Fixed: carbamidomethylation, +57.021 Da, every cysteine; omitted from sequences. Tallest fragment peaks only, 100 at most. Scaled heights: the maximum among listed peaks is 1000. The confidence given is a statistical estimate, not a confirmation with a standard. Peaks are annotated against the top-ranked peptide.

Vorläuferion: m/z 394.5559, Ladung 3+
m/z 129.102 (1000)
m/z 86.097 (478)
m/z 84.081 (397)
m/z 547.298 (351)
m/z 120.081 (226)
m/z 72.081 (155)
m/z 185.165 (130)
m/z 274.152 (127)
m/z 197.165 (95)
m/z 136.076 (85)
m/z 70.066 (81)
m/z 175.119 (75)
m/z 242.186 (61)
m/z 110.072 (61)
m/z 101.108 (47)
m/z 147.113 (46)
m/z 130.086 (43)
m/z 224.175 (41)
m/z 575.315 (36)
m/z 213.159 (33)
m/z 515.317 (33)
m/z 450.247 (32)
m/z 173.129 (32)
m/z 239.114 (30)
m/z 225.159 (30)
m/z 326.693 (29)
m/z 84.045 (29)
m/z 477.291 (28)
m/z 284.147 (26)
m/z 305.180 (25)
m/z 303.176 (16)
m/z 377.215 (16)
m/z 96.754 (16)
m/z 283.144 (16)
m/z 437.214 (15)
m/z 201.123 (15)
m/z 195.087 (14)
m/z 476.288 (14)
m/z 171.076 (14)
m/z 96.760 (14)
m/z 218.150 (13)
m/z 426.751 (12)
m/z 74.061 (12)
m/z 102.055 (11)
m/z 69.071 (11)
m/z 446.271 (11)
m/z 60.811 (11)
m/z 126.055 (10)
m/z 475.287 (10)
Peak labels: 147.113 = y1 +K, 74.061 = y1^2, 305.180 = y3 +AS, 515.317 = y5 +PL, 326.693 = y6^2 +H, 377.215 = y7^2 +T, 426.751 = y8^2 +V, 129.102 = y1-18, 130.086 = y1-17, 201.123 = y4-17^2, 102.055 = a1, 70.066 = immonium P, 72.081 = immonium V, 84.045 = immonium E-18, 84.081 = immonium K-17, 86.097 = immonium L/I, 101.108 = immonium K, 110.072 = immonium H
Proposed sequence: ESIVTHPLASK (95%)
Monoisotopic mass: 1180.6452 Da | Precursor mass error: +0.6 ppm | Explained intensity: 61% | Cleavages seen: 6 of 10 | From protein: Uncharacterized protein (TRIADDRAFT_57393, B3RZB6) | Location: 70-80 | Observed mass: 1180.646 Da | Order not fixed by the main ion series: E1-I3, P7-L8, A9-S10

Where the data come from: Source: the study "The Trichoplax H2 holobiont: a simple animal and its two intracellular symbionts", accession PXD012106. The material is from Trichoplax sp. H2. Conditions of this sample: material: whole animals. Enzyme: trypsin. Tandem mass spectra were obtained on Q Exactive by means of HCD fragmentation.